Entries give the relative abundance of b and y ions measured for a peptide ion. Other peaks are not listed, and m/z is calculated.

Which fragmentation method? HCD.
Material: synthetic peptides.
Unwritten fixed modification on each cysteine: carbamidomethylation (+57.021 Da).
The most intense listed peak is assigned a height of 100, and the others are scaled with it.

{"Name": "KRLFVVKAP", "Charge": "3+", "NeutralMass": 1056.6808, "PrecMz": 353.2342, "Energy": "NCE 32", "peak_mz": [116.071,187.108,273.182,285.203,315.203,322.716,414.271,436.297,471.816,545.356,644.424,743.493], "intensity": [100.0,20.8,2.1,4.2,8.3,2.1,8.3,1.0,9.4,8.3,14.6,19.8], "ion": ["y1","y2","b4^2","b2","y3","b5^2","y4","b7^2","b8^2","b4","b5","b6"]}

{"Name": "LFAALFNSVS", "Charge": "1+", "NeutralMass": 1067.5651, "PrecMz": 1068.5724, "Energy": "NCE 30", "peak_mz": [261.160,332.197,403.234,406.193,516.318,663.386,777.429,864.461], "intensity": [37.0,69.0,100.0,3.0,35.0,14.0,5.0,6.0], "ion": ["b2","b3","b4","y4","b5","b6","b7","b8"]}

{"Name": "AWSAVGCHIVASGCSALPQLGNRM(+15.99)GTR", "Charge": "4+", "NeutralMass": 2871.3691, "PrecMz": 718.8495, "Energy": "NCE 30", "peak_mz": [175.119,258.124,345.156,382.533,515.261,573.296,574.279,629.838,665.356,708.872,714.362,786.712,788.888,798.392,807.389,817.398,819.735,843.414,860.914,866.411,872.425,896.433,945.967,1002.509,1071.039,1081.525,1152.562,1179.565], "intensity": [9.5,36.9,7.1,2.4,1.2,15.5,2.4,7.1,8.3,13.1,15.5,16.7,7.1,7.1,2.4,15.5,21.4,19.0,21.4,7.1,100.0,27.4,34.5,10.7,2.4,2.4,2.4,4.8], "ion": ["y1","b2","b3","y10^3","b5","y10^2","y16^3","y11^2","y12^2","y13^2","y20^3","y22^3","y14^2","b23^3","y7","y15^2","y23^3","y24^3","y16^2","b25^3","y25^3","y17^2","y18^2","y19^2","y20^2","b10","b11","y22^2"]}

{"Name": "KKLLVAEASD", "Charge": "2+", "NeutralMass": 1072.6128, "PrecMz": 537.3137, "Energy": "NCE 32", "peak_mz": [134.045,221.077,257.197,292.114,370.281,391.760,421.157,427.279,470.795,483.365,492.194,582.434,591.262,653.471,782.513,853.551,940.583,945.525], "intensity": [28.0,100.0,13.0,18.0,10.0,8.0,7.0,15.0,14.0,14.0,8.0,36.0,3.0,23.0,29.0,43.0,7.0,4.0], "ion": ["y1","y2","b2","y3","b3","b7^2","y4","b8^2","b9^2","b4","y5","b5","y6","b6","b7","b8","b9","y9"]}

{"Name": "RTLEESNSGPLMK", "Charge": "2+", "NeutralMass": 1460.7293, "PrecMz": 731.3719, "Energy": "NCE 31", "peak_mz": [147.113,278.153,488.290,536.257,917.432,974.454,1184.591,1315.631], "intensity": [28.6,57.1,14.3,28.6,14.3,100.0,71.4,28.6], "ion": ["y1","y2","y4","b10^2","b8","b9","b11","b12"]}

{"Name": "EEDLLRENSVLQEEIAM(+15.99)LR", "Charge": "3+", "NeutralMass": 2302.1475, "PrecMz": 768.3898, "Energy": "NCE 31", "peak_mz": [175.119,259.092,288.203,310.183,374.119,435.238,487.203,500.241,503.255,506.276,543.757,559.797,593.291,600.288,619.360,649.833,713.862,748.402,756.389,778.384,842.905,852.441,877.445,885.431,908.983,965.525,999.474,1005.503,1023.038,1086.506,1118.587,1185.575,1298.659,1426.717], "intensity": [15.0,17.0,15.0,4.0,6.0,20.0,7.0,8.0,6.0,77.0,23.0,3.0,7.0,7.0,53.0,4.0,4.0,73.0,7.0,9.0,3.0,5.0,100.0,6.0,6.0,4.0,9.0,58.0,10.0,45.0,34.0,81.0,46.0,9.0], "ion": ["y1","b2","y2","y5^2","b3","y3","b4","b8^2","y8^2","y4","b9^2","y9^2","b10^2","b5","y5","b11^2","b12^2","y6","b6","b13^2","b14^2","y14^2","y7","b7","y15^2","y16^2","b8","y8","y17^2","b9","y9","b10","b11","b12"]}

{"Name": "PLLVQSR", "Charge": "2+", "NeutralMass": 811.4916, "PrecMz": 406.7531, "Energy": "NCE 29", "peak_mz": [175.119,211.144,262.151,324.228,390.210,489.278,602.362,715.446], "intensity": [5.0,33.0,3.0,6.0,11.0,35.0,100.0,48.0], "ion": ["y1","b2","y2","b3","y3","y4","y5","y6"]}

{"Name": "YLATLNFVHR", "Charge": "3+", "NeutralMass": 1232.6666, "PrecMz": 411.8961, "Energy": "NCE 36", "peak_mz": [156.593,175.119,277.155,279.661,312.178,336.682,348.192,393.224,411.246,449.239,558.315,672.358,785.442,886.489,957.526], "intensity": [3.0,95.0,19.0,3.0,61.0,4.0,4.0,4.0,65.0,2.0,60.0,100.0,37.0,14.0,5.0], "ion": ["y2^2","y1","b2","y4^2","y2","y5^2","b3","y6^2","y3","b4","y4","y5","y6","y7","y8"]}

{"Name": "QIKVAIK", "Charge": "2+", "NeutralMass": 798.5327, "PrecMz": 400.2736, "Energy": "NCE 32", "peak_mz": [147.113,242.150,260.197,279.702,327.221,331.234,336.244,370.245,430.302,469.313,540.350,558.397,653.434,671.481], "intensity": [100.0,4.0,19.0,6.0,2.0,30.0,3.0,3.0,25.0,2.0,7.0,37.0,5.0,5.0], "ion": ["y1","b2","y2","y5^2","b6^2","y3","y6^2","b3","y4","b4","b5","y5","b6","y6"]}

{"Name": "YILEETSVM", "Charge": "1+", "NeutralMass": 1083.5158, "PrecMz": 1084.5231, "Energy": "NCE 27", "peak_mz": [249.127,277.155,390.239,519.281,648.324,749.372,836.404,935.472], "intensity": [17.0,100.0,59.0,70.0,92.0,42.0,32.0,15.0], "ion": ["y2","b2","b3","b4","b5","b6","b7","b8"]}